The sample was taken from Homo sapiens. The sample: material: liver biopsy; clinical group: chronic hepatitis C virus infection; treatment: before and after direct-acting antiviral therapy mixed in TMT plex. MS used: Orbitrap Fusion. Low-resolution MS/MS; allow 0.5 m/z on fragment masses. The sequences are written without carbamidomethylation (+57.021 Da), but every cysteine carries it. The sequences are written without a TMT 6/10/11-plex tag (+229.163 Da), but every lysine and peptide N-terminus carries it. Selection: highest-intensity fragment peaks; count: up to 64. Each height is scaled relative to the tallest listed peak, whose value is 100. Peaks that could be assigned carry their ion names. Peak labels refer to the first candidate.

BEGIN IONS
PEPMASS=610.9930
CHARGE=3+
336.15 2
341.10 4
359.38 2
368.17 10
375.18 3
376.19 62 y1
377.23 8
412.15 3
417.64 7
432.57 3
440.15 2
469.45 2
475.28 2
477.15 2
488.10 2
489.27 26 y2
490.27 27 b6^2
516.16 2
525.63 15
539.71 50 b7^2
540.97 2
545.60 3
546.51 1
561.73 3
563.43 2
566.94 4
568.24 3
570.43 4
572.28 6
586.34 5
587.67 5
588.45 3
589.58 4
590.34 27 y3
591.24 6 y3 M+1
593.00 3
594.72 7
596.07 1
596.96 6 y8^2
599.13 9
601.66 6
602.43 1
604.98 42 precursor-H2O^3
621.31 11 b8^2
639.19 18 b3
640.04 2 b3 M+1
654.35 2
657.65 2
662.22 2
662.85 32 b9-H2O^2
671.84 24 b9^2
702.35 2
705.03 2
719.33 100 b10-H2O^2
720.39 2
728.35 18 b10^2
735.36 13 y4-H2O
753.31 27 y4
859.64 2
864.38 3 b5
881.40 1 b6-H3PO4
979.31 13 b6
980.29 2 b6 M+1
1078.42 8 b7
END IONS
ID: S[Phospho]ELPQDVYTIK 99%
Modified residues: phosphorylation on S1 | Calculated mass: 1829.9582 Da | Matched intensity: 77% | Bonds covered: 7 of 10 | Protein: Serine/threonine-protein phosphatase 2A 56 kDa regulatory subunit delta isoform (PPP2R5D, Q14738) | Stretches of unproven order: S1-L3, P4-Q5